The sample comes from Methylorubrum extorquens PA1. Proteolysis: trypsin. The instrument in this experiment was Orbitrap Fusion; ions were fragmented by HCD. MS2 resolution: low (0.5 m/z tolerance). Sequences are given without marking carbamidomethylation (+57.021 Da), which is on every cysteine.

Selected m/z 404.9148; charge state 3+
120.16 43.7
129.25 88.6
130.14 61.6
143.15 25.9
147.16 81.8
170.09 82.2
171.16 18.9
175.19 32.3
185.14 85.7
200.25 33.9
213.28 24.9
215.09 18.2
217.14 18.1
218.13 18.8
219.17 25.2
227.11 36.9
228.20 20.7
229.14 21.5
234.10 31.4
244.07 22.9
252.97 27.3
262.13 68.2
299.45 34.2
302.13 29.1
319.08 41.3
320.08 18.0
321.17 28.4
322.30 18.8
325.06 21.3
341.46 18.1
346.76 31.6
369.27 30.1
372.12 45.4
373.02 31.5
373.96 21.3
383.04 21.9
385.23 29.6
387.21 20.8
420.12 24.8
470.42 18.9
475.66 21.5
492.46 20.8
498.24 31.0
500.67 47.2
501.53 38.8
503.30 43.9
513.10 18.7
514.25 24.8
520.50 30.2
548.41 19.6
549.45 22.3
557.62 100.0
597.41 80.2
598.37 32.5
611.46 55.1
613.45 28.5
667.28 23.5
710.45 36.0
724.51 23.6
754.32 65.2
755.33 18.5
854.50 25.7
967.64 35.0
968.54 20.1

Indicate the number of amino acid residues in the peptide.
Residues: 10.

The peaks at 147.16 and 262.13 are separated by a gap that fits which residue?
The spacing of 114.97 matches aspartate (D), whose residue mass is 115.03.

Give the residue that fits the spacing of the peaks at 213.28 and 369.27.
The observed gap, 155.99, agrees with the residue mass of arginine (R), 156.10.

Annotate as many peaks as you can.
147.16,y1
262.13,y2
503.30,y4
500.67,y8^2
557.62,y9^2
213.28,b2
369.27,b3
597.41,b5
299.45,b5^2
710.45,b6
548.41,y9-H2O^2
185.14,a2 or b3^2
598.37,b5 isotope

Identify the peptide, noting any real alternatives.
- VLRVEILQDK (0.99)

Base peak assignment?
The peak at m/z 557.62 belongs to y9^2, i.e. the last 9 residues (LRVEILQDK), charge 2+.

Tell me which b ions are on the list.
b2, b3, b5 and b6.

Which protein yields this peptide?
Efflux RND transporter permease subunit (KEC54_24260, A0AAX3WFM4), residues 704 to 713; the same sequence is also encoded elsewhere (other genes: 2).

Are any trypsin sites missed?
After R3; 1 in total.